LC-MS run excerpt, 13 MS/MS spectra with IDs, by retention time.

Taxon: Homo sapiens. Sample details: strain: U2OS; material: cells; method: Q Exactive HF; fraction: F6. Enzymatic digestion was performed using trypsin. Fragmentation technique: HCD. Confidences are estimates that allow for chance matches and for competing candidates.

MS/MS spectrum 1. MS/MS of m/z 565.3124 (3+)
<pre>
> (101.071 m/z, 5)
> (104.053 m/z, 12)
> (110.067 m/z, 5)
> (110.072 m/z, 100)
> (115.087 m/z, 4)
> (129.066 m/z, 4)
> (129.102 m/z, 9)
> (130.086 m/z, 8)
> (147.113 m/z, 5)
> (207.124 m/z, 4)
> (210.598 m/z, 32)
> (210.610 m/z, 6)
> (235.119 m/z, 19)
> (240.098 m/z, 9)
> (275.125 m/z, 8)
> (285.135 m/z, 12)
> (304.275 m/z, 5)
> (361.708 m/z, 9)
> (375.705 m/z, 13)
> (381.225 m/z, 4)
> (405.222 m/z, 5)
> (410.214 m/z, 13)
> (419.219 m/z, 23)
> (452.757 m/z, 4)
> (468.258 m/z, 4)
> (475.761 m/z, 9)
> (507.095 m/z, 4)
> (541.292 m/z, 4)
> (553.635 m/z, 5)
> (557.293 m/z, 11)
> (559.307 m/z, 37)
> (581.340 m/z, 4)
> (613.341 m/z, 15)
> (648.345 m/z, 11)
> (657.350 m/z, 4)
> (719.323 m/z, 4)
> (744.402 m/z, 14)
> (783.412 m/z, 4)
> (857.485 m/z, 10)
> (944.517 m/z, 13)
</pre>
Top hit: RISQQHSIYISPHK
ID confidence: near certain, 99%
Formula: C75H120N24O21
Neutral mass: 1692.915 Da
Residues the ladder does not order: R1-Q5, P12-H13
Fragment ions:
mz,ion
101.071,immonium Q
110.072,immonium H
129.102,y1-H2O
130.086,y1-NH3
147.113,y1
207.124,internal PH-CO
235.119,internal PH
375.705,b6(2+)
381.225,y3
410.214,b7-H2O(2+)
419.219,b7(2+)
468.258,y4
475.761,b8(2+)
541.292,y9(2+)
557.293,b9(2+)
559.307,precursor-H2O(3+)
581.340,y5
613.341,b5
648.345,b11-H2O(2+)
657.350,b11(2+)
744.402,y6
857.485,y7
944.517,y8

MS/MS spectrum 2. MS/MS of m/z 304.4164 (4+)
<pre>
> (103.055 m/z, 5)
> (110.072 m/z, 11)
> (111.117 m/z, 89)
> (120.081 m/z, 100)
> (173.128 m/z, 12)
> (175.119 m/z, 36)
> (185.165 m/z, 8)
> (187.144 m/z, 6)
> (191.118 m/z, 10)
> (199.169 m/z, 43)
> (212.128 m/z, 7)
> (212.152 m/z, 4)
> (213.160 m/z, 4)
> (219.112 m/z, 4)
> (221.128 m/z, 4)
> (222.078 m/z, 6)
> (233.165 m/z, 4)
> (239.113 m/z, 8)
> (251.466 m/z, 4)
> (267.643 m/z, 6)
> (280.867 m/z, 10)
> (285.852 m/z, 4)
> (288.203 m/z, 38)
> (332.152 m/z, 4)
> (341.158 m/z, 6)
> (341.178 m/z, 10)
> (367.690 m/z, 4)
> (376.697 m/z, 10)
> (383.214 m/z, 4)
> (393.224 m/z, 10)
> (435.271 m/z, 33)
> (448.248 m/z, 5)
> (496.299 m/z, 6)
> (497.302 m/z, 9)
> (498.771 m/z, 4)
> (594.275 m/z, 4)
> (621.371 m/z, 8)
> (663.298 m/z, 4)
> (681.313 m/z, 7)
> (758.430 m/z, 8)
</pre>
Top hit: AFTHHSVFIR
ID confidence: near certain, 99%
Formula: C57H83N17O13
Neutral mass: 1213.636 Da
Residues the ladder does not order: A1-F2
Fragment ions:
mz,ion
110.072,immonium H
120.081,immonium F
175.119,y1
191.118,a2
219.112,b2
239.113,internal TH
288.203,y2
332.152,b6-H2O(2+)
341.158,b6(2+)
435.271,y3
448.248,y7(2+)
498.771,y8(2+)
594.275,b5
621.371,y5
663.298,b6-H2O
681.313,b6
758.430,y6

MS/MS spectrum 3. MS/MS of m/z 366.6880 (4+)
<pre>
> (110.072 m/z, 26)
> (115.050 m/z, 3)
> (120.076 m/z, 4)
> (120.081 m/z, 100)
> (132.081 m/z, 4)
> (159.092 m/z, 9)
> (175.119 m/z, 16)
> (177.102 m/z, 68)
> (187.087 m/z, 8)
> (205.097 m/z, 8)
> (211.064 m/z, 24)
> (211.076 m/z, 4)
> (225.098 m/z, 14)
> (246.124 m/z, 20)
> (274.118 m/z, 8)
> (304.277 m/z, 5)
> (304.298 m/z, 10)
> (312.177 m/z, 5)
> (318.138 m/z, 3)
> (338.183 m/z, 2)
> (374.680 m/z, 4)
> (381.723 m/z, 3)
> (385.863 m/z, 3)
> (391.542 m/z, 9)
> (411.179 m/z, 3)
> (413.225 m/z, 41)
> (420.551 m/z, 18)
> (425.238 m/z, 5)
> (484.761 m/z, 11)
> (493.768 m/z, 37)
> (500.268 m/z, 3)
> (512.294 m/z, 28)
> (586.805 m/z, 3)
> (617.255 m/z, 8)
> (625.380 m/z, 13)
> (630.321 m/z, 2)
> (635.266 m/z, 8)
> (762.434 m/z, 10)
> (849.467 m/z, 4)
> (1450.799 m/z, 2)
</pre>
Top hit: GFSWHSHLVTHR
ID confidence: near certain, 99%
Formula: C67H94N22O16
Neutral mass: 1462.723 Da
Residues the ladder does not order: G1-F2
Fragment ions:
mz,ion
110.072,immonium H
120.081,immonium F
159.092,immonium W
175.119,y1
177.102,a2
187.087,b2-H2O
205.097,b2
225.098,internal HS
274.118,b3-H2O
312.177,y2
338.183,internal SHL
381.723,y6(2+)
391.542,y9(3+)
411.179,b7-H2O(2+)
413.225,y3
420.551,y10(3+)
425.238,y7(2+)
484.761,y8-H2O(2+)
493.768,y8(2+)
512.294,y4
586.805,y9(2+)
625.380,y5
630.321,y10(2+)
762.434,y6
849.467,y7

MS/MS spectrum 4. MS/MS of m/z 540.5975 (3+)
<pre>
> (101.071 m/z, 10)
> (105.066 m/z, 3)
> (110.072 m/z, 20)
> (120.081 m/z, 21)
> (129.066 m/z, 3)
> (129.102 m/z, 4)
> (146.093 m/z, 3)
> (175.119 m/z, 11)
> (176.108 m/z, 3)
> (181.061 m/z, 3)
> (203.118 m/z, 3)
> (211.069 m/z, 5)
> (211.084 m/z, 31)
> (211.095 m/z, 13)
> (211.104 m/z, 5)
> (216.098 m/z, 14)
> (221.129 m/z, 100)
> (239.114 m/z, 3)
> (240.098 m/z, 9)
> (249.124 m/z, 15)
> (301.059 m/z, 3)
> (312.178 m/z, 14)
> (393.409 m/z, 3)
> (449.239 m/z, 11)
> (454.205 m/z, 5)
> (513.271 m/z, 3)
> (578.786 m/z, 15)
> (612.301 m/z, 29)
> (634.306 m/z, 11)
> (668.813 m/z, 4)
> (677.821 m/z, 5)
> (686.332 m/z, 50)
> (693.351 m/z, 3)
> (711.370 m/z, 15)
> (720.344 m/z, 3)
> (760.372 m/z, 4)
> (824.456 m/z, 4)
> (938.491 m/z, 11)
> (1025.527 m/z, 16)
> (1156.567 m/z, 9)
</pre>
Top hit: TFSQMSNLVYHHR
ID confidence: near certain, 99%
Formula: C71H106N22O20S
Neutral mass: 1618.771 Da
Residues the ladder does not order: T1-F2, S3-Q4
Fragment ions:
mz,ion
101.071,immonium Q
110.072,immonium H
120.081,immonium F
175.119,y1
216.098,internal SQ
221.129,a2
249.124,b2
312.178,y2
449.239,y3
513.271,y8(2+)
578.786,y9(2+)
612.301,y4
634.306,y10-NH3(2+)
677.821,y11-NH3(2+)
686.332,y11(2+)
711.370,y5
824.456,y6
938.491,y7
1025.527,y8
1156.567,y9

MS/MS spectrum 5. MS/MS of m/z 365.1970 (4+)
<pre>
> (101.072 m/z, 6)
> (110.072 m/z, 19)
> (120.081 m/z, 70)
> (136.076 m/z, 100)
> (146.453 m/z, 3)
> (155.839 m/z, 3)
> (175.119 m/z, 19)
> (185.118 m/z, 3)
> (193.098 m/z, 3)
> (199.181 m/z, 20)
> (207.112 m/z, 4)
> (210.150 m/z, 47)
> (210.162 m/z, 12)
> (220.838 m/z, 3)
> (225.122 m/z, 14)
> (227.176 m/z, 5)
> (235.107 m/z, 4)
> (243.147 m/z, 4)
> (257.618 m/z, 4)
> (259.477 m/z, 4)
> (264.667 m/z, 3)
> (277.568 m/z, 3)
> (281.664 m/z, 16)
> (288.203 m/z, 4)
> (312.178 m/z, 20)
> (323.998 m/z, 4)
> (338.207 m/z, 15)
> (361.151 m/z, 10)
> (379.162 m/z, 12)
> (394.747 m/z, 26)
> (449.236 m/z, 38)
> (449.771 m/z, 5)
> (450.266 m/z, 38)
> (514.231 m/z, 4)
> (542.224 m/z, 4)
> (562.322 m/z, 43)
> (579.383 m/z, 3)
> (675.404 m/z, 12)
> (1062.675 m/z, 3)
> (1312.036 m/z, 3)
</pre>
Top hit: FSSGYQLILHHR
ID confidence: near certain, 99%
Formula: C67H100N20O17
Neutral mass: 1456.759 Da
Residues the ladder does not order: F1-S2, S3-G4
Fragment ions:
mz,ion
101.072,immonium Q
110.072,immonium H
120.081,immonium F
136.076,immonium Y
175.119,y1
199.181,internal LI-CO
207.112,a2
225.122,y3(2+)
227.176,internal LI
235.107,b2
281.664,y4(2+)
312.178,y2
338.207,y5(2+)
361.151,b4-H2O
379.162,b4
394.747,y6(2+)
449.236,y3
450.266,y7-NH3(2+)
514.231,a5
542.224,b5
562.322,y4
675.404,y5

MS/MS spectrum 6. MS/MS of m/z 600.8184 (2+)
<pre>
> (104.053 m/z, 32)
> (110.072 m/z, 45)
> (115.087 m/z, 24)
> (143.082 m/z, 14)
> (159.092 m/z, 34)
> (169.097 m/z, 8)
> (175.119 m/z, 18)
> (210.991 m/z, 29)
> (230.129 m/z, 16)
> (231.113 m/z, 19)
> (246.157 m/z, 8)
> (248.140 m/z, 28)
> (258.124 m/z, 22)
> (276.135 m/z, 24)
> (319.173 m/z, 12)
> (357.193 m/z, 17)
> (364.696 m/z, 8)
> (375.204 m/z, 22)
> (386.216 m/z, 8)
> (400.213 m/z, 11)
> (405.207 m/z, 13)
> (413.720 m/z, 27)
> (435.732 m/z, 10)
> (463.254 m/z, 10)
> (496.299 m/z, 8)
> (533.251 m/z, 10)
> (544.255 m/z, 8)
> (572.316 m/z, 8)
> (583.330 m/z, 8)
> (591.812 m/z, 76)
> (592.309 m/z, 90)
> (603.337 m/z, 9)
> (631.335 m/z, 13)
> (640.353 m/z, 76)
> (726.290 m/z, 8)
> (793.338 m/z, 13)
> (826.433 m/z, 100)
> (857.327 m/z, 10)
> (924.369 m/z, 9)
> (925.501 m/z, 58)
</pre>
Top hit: QFVWGSHLAR
ID confidence: near certain, 99%
Formula: C56H81N17O13
Neutral mass: 1199.622 Da
Residues the ladder does not order: Q1-F2, H7-L8
Fragment ions:
mz,ion
110.072,immonium H
159.092,immonium W
175.119,y1
246.157,y2
248.140,a2
258.124,b2-H2O
276.135,b2
357.193,b3-H2O
375.204,b3
405.207,y7-NH3(2+)
413.720,y7(2+)
463.254,y8(2+)
496.299,y4
544.255,b4-NH3
583.330,y5
591.812,precursor-H2O(2+)
592.309,precursor-NH3(2+)
640.353,y6
826.433,y7
925.501,y8

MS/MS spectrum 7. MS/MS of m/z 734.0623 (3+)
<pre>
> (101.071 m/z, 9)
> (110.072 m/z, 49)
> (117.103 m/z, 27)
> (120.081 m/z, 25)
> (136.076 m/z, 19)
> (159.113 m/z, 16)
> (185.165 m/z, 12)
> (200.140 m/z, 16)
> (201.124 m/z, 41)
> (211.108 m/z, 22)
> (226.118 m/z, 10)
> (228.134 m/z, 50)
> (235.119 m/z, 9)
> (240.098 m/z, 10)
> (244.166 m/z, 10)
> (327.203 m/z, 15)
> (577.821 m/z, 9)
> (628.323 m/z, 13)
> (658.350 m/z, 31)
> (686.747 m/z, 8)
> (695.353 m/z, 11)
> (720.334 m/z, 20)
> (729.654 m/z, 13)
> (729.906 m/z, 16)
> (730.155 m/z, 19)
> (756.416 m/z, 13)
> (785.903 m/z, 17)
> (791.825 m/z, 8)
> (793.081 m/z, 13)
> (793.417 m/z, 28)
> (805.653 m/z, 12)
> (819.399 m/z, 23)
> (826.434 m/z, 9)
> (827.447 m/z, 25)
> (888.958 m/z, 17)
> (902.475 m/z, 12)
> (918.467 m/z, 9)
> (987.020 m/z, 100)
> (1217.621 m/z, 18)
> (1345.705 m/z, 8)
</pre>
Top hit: VQPVFHFKPTTVVTSC(cam)QPK
ID confidence: very likely, 90%
Formula: C101H158N26O27S
Neutral mass: 2199.165 Da
Residues the ladder does not order: V1-Q2, P3-V4, F5-F7, P9-T11, T14-Q17, P18-K19
Fragment ions:
mz,ion
101.071,immonium Q
110.072,immonium H
120.081,immonium F
200.140,a2
201.124,internal TV
211.108,b2-NH3
226.118,internal QP
228.134,b2
244.166,y2
327.203,internal KPT
628.323,internal PVFHF
658.350,y17(3+)
720.334,y6
756.416,internal PVFHFK
819.399,y7
826.434,b15-NH3(2+)
888.958,y15(2+)
918.467,y8
987.020,y17(2+)
1217.621,y11
1345.705,y12

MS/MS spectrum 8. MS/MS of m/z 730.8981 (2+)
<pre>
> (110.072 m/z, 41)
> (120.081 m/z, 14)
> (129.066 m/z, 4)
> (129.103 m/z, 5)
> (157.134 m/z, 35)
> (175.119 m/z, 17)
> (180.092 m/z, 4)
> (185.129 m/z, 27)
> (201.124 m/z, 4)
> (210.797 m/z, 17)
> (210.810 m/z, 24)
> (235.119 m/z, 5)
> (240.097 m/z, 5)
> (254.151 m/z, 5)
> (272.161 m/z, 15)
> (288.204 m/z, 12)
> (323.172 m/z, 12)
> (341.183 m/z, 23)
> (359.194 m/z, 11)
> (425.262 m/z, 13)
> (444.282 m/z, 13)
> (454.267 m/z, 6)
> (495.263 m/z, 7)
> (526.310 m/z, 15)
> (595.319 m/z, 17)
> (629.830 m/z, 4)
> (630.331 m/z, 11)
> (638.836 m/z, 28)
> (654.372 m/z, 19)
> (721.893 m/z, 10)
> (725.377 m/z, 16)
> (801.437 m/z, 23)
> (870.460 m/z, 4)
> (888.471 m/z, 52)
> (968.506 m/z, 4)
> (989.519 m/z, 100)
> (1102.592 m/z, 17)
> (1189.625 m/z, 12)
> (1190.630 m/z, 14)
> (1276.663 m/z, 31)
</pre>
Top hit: ALSSLTSFQTHIR
ID confidence: near certain, 99%
Formula: C64H105N19O20
Neutral mass: 1459.782 Da
Residues the ladder does not order: A1-L2
Fragment ions:
mz,ion
110.072,immonium H
120.081,immonium F
157.134,a2
175.119,y1
185.129,b2
201.124,internal LS
254.151,b3-H2O
272.161,b3
288.204,y2
341.183,b4-H2O
359.194,b4
425.262,y3
454.267,b5-H2O
495.263,y8(2+)
526.310,y4
595.319,y10(2+)
629.830,y11-H2O(2+)
638.836,y11(2+)
654.372,y5
721.893,precursor-H2O(2+)
801.437,y6
870.460,y7-H2O
888.471,y7
989.519,y8
1102.592,y9
1189.625,y10
1190.630,y10 iso1
1276.663,y11

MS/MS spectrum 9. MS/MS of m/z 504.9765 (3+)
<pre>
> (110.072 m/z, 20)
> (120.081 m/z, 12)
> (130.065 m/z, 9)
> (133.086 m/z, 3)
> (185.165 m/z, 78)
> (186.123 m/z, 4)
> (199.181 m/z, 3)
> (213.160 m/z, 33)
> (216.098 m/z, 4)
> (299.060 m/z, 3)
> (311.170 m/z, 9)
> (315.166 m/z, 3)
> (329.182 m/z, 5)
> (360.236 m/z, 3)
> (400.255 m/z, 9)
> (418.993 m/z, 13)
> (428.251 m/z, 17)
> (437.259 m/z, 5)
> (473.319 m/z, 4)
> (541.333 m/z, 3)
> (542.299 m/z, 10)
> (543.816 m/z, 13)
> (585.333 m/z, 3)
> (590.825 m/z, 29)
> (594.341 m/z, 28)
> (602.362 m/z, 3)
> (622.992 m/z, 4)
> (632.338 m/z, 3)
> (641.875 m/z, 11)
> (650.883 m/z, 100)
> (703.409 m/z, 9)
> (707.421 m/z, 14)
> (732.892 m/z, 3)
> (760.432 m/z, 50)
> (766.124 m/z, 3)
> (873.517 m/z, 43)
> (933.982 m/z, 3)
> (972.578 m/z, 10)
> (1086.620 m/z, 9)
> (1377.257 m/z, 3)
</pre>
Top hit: VILTNVLGTELGRK
ID confidence: near certain, 99%
Formula: C67H121N19O20
Neutral mass: 1511.908 Da
Residues the ladder does not order: G12-K14
Fragment ions:
mz,ion
185.165,a2
213.160,b2
216.098,internal TN
311.170,internal LTN-H2O
315.166,internal TNV
329.182,internal LTN
360.236,y3
428.251,y8-H2O(2+)
437.259,y8(2+)
473.319,y4
541.333,b5
543.816,y10(2+)
585.333,y5-NH3
594.341,y11(2+)
602.362,y5
641.875,y12-H2O(2+)
650.883,y12(2+)
703.409,y6
707.421,y13(2+)
760.432,y7
873.517,y8
972.578,y9
1086.620,y10

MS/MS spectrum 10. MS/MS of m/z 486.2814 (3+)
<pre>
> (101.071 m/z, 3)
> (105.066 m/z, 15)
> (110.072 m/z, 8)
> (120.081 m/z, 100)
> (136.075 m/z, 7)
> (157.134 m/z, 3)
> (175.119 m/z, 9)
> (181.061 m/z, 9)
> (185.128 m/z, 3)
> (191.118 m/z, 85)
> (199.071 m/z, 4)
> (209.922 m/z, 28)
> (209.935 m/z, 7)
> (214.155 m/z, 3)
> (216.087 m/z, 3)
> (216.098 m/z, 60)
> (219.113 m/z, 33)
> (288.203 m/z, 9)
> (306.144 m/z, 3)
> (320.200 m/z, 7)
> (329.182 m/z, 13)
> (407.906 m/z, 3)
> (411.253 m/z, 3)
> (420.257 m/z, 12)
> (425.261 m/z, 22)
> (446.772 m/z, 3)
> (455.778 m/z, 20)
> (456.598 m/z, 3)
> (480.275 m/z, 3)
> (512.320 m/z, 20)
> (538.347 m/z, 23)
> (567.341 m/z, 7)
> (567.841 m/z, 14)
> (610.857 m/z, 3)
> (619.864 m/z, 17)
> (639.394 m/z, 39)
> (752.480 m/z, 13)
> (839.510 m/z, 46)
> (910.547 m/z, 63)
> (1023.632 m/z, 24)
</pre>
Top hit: AFSQIASLTLHLR
ID confidence: near certain, 99%
Formula: C66H109N19O18
Neutral mass: 1455.822 Da
Residues the ladder does not order: A1-F2
Fragment ions:
mz,ion
101.071,immonium Q
110.072,immonium H
120.081,immonium F
157.134,internal IA-CO
175.119,y1
185.128,internal IA
191.118,a2
216.098,internal SQ
219.113,b2
288.203,y2
306.144,b3
320.200,y5(2+)
329.182,internal SQI
411.253,y7-H2O(2+)
420.257,y7(2+)
425.261,y3
446.772,y8-H2O(2+)
455.778,y8(2+)
480.275,precursor-H2O(3+)
512.320,y9(2+)
538.347,y4
567.341,y10-H2O(2+)
567.841,y10-NH3(2+)
610.857,y11-H2O(2+)
619.864,y11(2+)
639.394,y5
752.480,y6
839.510,y7
910.547,y8
1023.632,y9

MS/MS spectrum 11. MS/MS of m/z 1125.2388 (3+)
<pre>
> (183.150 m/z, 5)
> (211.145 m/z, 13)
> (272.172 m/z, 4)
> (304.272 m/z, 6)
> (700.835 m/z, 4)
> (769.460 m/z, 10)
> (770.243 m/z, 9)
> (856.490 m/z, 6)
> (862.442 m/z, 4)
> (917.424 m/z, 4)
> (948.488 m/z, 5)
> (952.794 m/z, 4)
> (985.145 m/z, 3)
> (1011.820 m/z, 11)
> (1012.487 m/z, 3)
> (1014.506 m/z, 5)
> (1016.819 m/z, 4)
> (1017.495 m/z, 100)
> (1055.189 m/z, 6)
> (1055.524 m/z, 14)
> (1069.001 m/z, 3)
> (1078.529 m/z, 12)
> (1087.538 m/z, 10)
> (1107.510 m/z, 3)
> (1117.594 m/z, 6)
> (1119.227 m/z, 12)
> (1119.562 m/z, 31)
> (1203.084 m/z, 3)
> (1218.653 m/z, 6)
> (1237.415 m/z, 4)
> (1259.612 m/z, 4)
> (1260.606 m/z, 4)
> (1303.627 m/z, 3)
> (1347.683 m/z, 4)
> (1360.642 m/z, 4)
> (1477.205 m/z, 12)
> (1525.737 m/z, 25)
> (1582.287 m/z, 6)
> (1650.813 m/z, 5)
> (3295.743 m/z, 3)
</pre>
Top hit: IPLPPHLC(cam)RPMPAQDTAMETFNSPSLSLPR
ID confidence: very likely, 90%
Formula: C148H237N41O43S3
Neutral mass: 3372.695 Da
Residues the ladder does not order: P5-L7, C8-D15, T16-A17, F21-N22, P24-L28, P29-R30
Fragment ions:
mz,ion
183.150,a2
211.145,b2
272.172,y2
769.460,y7
856.490,y8
862.442,b15(2+)
948.488,b17(2+)
1017.495,y27(3+)
1055.189,y28(3+)
1055.524,y28(3+) iso1
1078.529,b19(2+)
1087.538,y29(3+)
1117.594,y10
1119.227,precursor-H2O(3+)
1119.562,precursor-NH3(3+)
1218.653,y11
1259.612,b22(2+)
1303.627,y23(2+)
1347.683,y12
1477.205,y26(2+)
1525.737,y27(2+)
1582.287,y28(2+)
1650.813,y15

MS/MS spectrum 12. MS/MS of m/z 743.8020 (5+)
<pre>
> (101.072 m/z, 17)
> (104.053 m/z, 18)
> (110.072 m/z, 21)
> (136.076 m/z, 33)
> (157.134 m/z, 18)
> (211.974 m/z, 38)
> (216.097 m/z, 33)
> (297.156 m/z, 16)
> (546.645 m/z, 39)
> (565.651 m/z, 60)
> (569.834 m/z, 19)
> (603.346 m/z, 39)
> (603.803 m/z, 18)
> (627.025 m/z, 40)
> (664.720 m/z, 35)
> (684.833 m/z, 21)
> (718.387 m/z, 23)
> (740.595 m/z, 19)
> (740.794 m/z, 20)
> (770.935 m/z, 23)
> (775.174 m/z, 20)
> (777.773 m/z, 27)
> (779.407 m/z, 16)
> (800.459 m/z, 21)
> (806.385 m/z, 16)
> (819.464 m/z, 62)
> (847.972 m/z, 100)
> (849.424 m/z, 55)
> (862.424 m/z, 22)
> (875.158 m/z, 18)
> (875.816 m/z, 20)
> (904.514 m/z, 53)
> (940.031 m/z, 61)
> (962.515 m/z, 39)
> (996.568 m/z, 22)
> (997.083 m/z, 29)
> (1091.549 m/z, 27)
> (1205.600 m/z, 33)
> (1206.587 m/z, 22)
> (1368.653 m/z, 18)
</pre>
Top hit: ALYRDVMLENYQNLLALGPPLHKPDVISHLER
ID confidence: very likely, 90%
Formula: C168H268N46O47S
Neutral mass: 3713.974 Da
Residues the ladder does not order: A1-V6, Q12-L14, P20-R32
Fragment ions:
mz,ion
101.072,immonium Q
104.053,immonium M
110.072,immonium H
136.076,immonium Y
157.134,a2
546.645,y14(3+)
565.651,y15(3+)
603.346,y16(3+)
627.025,y17(3+)
664.720,y18(3+)
684.833,b11(2+)
718.387,b6
770.935,y13(2+)
819.464,y14(2+)
847.972,y15(2+)
849.424,b7
862.424,b14(2+)
904.514,y16(2+)
940.031,y17(2+)
962.515,b8
996.568,y18(2+)
1091.549,b9
1205.600,b10
1368.653,b11

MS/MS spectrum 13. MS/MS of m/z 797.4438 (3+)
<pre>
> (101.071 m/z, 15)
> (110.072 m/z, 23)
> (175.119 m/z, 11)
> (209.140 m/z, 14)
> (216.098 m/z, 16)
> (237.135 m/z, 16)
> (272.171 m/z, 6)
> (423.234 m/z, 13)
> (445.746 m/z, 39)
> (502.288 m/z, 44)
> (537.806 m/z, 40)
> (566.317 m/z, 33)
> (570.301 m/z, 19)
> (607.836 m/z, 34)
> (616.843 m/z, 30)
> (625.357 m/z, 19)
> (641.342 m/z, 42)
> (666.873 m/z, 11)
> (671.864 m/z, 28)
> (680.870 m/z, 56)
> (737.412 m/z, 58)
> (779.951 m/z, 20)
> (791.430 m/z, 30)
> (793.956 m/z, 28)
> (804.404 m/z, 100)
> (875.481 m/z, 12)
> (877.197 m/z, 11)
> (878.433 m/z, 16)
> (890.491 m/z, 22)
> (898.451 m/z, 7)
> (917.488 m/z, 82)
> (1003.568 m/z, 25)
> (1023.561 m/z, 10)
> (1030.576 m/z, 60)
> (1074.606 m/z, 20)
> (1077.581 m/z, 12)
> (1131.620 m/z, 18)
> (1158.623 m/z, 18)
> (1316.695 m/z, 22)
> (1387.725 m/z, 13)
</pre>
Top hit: HVARPTEVLAGTQLLYAFFTR
ID confidence: very likely, 90%
Formula: C111H172N30O29
Neutral mass: 2389.310 Da
Residues the ladder does not order: H1-V2, A3-V8, F19-T20
Fragment ions:
mz,ion
101.071,immonium Q
110.072,immonium H
175.119,y1
209.140,a2
237.135,b2
423.234,y3
445.746,b8(2+)
502.288,b9(2+)
537.806,b10(2+)
566.317,b11(2+)
570.301,y4
607.836,b12-H2O(2+)
616.843,b12(2+)
641.342,y5
671.864,b13-H2O(2+)
680.870,b13(2+)
737.412,b14(2+)
793.956,b15(2+)
804.404,y6
875.481,b16(2+)
890.491,b8
917.488,y7
1003.568,b9
1030.576,y8
1074.606,b10
1077.581,y19(2+)
1131.620,b11
1158.623,y9
1316.695,y11
1387.725,y12